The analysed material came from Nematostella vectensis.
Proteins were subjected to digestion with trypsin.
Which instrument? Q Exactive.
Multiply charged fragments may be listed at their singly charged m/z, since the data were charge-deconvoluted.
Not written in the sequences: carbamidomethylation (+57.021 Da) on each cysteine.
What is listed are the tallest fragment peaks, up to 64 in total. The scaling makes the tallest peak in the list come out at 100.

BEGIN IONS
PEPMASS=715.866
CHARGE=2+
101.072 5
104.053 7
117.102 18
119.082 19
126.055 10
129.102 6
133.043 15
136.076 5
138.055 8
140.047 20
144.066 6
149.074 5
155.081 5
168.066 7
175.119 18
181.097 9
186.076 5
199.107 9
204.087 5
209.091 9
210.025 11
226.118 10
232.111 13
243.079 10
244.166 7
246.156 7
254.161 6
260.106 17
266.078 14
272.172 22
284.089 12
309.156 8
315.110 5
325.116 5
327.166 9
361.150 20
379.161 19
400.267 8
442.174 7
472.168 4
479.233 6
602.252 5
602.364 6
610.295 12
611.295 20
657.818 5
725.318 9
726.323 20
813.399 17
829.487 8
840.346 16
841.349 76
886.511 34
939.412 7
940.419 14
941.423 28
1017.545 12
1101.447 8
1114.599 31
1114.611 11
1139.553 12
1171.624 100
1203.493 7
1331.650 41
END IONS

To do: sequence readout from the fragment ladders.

The precursor appears at m/z 715.866 with charge 2+; its neutral mass is 1429.717 Da.

Reading the y ions from the C-terminus, with water plus a proton (19.018) as the start:
y1 175.119: +156.101 = R
y2 272.172: +97.053 = P
y3 400.267: +128.095 = K
y5 602.364: +202.097 = maybe A + M, or T + T; order not shown
y7 829.487: +227.123 = maybe A + R, or L/I + N, or Q + V; order not shown
y8 886.511: +57.024 = G
y9 1017.545: +131.034 = M
y10 1114.599: +97.054 = P
y11 1171.624: +57.025 = G
y12 1331.650: +160.026 = C(+57.02)
End of the y ladder to MH+: 99.07 = V

Combined: VCGPMG[gap 227.123][gap 202.097]KPR. These steps give only the mass of each gap.

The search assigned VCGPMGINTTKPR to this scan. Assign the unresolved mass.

Gap 227.123 -> IN (227.127)
Gap 202.097 -> TT (202.095)
The peptide's calculated mass is 1429.717 Da.

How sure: very strong
Fragment annotation: {"1171.624": "y(11)", "1331.650": "y(12)", "886.511": "y(8)", "1114.599": "y(10)", "272.172": "y(2)", "175.119": "y(1)", "260.106": "b(2)", "133.043": "immonium C(cam)", "232.111": "a(2)", "1017.545": "y(9)", "829.487": "y(7)", "400.267": "y(3)", "104.053": "immonium M", "602.364": "y(5)", "254.161": "y(2)-H2O", "657.818": "y(12)-NH3++", "315.110": "int CGP"}